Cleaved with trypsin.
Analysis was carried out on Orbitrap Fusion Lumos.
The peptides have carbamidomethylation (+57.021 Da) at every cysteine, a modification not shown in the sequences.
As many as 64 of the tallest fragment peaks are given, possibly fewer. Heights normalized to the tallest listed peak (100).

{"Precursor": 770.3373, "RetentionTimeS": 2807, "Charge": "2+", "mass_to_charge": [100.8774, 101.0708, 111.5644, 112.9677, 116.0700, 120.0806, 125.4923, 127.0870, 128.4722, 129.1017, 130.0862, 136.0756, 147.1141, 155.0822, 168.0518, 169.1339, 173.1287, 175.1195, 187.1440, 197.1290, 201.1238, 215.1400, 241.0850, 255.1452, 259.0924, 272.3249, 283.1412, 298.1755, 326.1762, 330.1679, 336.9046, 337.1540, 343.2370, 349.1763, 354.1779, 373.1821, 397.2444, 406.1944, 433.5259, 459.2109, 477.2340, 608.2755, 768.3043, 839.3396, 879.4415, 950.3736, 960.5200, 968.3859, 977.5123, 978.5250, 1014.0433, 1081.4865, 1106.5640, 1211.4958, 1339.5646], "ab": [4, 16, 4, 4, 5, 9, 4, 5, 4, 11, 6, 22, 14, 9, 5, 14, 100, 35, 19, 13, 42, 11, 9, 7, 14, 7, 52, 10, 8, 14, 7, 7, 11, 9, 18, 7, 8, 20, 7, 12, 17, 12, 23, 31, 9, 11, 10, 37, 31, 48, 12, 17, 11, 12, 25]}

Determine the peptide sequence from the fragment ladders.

The neutral mass is 1538.660 Da for the 2+ precursor at m/z 770.3373.

Here is the y series, read from the C-terminus and starting from water plus a proton (19.018):
y1 147.1141: +128.0963 = K
y3 349.1763: +202.0622 = a gap (could be A + M, or D + S, in either order)
y4 406.1944: +57.0181 = G
y5 477.2340: +71.0396 = A
y6 608.2755: +131.0415 = M
y7 768.3043: +160.0288 = C(+57.02)
y8 839.3396: +71.0353 = A
y9 968.3859: +129.0463 = E
y10 1081.4865: +113.1006 = L/I
y12 1339.5646: +258.0781 = a gap consistent with E + E
Taking the last y ion from MH+ leaves 200.10 = a gap (could be L/I + S, or T + V, in either order)

b series, read from the N-terminus, starting from a proton (1.007):
b2 201.1238: +200.1165 = a gap (could be L/I + S, or T + V, in either order)
b3 330.1679: +129.0441 = E
b4 459.2109: +129.0430 = E

Together the steps give <200.1165>EELEACMAG<202.0622>K, with each open stretch written as its mass. L = Leu or Ile.

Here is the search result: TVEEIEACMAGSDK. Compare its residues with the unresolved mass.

200.1165: TV, 200.116 by calculation
202.0622: SD, 202.059 by calculation
Calculated mass 1538.659 Da; observed 1538.660 Da.

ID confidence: 99%
Ion assignments: y1+ (147.1141) | y3+ (349.1763) | y4+ (406.1944) | y5+ (477.2340) | y6+ (608.2755) | y7+ (768.3043) | y8+ (839.3396) | y9+ (968.3859) | y10+ (1081.4865) | y12+ (1339.5646) | b2+ (201.1238) | b3+ (330.1679) | b4+ (459.2109) | y1-H2O+ (129.1017) | y1-NH3+ (130.0862) | y9-H2O+ (950.3736) | a2+ (173.1287) | internal-EE-H2O (241.0850) | internal-EE (259.0924)